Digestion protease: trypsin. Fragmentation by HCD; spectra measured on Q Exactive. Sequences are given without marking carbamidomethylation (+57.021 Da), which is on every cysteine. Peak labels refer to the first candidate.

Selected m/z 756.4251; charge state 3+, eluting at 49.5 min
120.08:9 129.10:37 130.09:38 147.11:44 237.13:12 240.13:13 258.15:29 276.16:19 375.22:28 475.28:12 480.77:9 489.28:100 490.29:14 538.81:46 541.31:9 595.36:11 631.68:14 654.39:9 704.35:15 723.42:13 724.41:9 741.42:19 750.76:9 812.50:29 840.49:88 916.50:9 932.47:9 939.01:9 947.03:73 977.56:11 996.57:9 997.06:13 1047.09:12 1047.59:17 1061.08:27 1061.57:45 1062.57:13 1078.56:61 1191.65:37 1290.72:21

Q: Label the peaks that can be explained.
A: y1+ = 147.11, y2+ = 276.16, y3+ = 375.22, y9+ = 1078.56, y10+ = 1191.65, y11+ = 1290.72, b5+ = 541.31, b6+ = 654.39, b7+ = 741.42, b8+ = 840.49, b9+ = 977.56, b9++ = 489.28, b10++ = 538.81, b11++ = 595.36, b17++ = 947.03, b18++ = 996.57, b19++ = 1061.08, y1-H2O+ = 129.10, y1-NH3+ = 130.09, y2-H2O+ = 258.15, b2-NH3++ = 120.08, b7-H2O+ = 723.42, b9-NH3++ = 480.77, a8+ = 812.50, VH internal = 237.13, PRPHTD internal = 704.35, b19++ 13C = 1061.57

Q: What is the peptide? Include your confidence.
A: RVGEVISVHVIPRPHTDVEK [probable, 90%]; else RVGELVSVHVIPRPHTDVEK [outside chance, 10%]

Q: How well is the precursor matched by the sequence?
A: m/z calculated: 756.4255. Resulting error: -0.5 ppm.

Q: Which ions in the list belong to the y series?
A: y1, y2, y3, y9, y10 and y11.

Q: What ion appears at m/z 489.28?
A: It is b9++ at m/z 489.28: the first 9 residues (RVGEVISVH), charge 2+.